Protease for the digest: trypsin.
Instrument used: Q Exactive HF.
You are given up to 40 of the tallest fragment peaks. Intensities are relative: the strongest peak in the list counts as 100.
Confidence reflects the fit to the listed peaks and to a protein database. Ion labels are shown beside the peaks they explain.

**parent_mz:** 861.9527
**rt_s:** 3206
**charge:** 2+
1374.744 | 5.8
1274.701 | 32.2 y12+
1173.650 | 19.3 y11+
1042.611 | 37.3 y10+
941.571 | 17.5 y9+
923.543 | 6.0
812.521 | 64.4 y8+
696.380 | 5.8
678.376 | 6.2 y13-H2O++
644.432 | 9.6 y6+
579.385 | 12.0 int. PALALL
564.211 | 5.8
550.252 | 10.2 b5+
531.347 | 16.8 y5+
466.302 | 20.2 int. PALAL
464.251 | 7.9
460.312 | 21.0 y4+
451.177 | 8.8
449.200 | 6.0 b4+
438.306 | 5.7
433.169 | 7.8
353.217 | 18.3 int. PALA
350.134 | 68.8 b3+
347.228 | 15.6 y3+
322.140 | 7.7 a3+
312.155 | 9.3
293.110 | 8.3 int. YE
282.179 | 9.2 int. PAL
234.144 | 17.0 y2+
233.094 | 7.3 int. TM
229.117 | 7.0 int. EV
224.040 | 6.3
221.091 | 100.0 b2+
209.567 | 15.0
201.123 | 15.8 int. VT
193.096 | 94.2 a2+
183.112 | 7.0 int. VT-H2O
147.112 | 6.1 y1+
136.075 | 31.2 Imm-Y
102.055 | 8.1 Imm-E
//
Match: GYEVTMTEPALALLSK
Estimated probability: 99%
Molecular formula: C77H127N17O25S
Precursor error: -0.1 ppm
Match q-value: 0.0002
Precursor neutral mass: 1721.891 Da
Order taken from the database: G1-Y2, P9-A10